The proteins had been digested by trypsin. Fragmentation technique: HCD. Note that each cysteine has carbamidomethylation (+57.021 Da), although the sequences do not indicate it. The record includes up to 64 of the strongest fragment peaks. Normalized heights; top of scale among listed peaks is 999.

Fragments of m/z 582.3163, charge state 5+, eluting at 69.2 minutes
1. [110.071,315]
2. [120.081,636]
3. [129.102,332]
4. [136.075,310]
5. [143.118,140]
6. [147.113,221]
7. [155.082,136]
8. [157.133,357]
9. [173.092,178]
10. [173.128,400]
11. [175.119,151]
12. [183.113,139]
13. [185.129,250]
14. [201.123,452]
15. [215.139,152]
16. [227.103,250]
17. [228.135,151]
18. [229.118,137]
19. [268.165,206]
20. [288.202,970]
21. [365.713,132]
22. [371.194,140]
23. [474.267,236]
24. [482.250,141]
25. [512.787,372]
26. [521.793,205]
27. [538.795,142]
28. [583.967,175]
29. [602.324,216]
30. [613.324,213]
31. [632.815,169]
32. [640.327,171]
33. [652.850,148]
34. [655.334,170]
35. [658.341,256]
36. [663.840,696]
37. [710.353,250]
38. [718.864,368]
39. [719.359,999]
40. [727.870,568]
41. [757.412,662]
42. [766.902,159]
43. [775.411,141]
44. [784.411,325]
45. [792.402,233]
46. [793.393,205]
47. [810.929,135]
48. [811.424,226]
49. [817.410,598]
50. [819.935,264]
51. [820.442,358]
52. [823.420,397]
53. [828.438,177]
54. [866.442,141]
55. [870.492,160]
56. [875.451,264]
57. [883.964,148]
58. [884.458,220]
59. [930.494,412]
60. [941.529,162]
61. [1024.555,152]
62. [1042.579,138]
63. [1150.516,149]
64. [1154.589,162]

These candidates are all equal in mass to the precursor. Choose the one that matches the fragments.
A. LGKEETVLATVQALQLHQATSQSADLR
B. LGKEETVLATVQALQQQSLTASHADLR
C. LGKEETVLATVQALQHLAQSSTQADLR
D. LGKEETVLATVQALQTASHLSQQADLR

Result: D, LGKEETVLATVQALQTASHLSQQADLR. Matches (b and y ions) = 14 for A, 14 for B, 15 for C and 19 for D.

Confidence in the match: secure, 99%
Peaks accounted for: imm. H at 110.071; a2 at 143.118; internal AT-H2O at 155.082; internal LA-CO at 157.133; internal AT at 173.092; internal TV-CO at 173.128; y1 at 175.119; internal TV-H2O at 183.113; internal LA at 185.129; internal TV at 201.123; internal VQ at 228.135; internal DL at 229.118; y2 at 288.202; y4 at 474.267; b10-H2O++ at 512.787; b10++ at 521.793; y5 at 602.324; y11++ at 613.324; b6-H2O at 640.327; y12-NH3++ at 655.334; b6 at 658.341; y12++ at 663.840; y13-H2O++ at 718.864; y13-NH3++ at 719.359; y13++ at 727.870; b7 at 757.412; y14-H2O++ at 775.411; y14++ at 784.411; y15-H2O++ at 810.929; y15-NH3++ at 811.424; y7 at 817.410; y15++ at 819.935; y15++ M+1 at 820.442; b8 at 870.492; y16-NH3++ at 875.451; y16++ at 883.964; y16++ M+1 at 884.458; y8 at 930.494; b9 at 941.529; b10 at 1042.579; y10 at 1154.589